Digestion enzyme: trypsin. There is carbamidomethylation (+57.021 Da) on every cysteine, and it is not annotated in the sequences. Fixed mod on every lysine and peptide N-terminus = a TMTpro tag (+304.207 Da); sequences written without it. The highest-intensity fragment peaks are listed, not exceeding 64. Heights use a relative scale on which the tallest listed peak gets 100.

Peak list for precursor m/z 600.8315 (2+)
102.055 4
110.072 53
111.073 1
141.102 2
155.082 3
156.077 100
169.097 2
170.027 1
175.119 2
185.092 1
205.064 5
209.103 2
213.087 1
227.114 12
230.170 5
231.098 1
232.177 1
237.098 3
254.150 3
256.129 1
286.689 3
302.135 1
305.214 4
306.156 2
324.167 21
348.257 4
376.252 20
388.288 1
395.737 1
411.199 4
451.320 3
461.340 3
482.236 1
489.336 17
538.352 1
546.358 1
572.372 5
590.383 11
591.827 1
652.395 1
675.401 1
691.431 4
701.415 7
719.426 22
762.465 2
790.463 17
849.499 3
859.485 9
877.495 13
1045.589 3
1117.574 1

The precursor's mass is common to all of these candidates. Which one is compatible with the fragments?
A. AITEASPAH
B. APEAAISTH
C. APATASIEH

A fits best.

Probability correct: 99%
Assigned peaks: 156.077 -> y1, 110.072 -> imm(H), 719.426 -> b4, 324.167 -> y3, 376.252 -> b1, 489.336 -> b2, 790.463 -> b5, 877.495 -> b6, 227.114 -> y2, 590.383 -> b3, 859.485 -> b6-18, 701.415 -> b4-18, 572.372 -> b3-18, 305.214 -> intact tag, 102.055 -> imm(E), 411.199 -> y4, 348.257 -> a1, 691.431 -> a4, 849.499 -> a6, 1045.589 -> b8, 461.340 -> a2, 141.102 -> internal-PA-28, 762.465 -> a5, 306.156 -> y3-18, 169.097 -> internal-PA, 209.103 -> y2-18, 213.087 -> internal-TE-18, 482.236 -> y5, 256.129 -> internal-ASP, 231.098 -> internal-TE, 185.092 -> internal-SP, 302.135 -> internal-TEA, 591.827 -> p-18(2+), 111.073 -> imm(H) M+1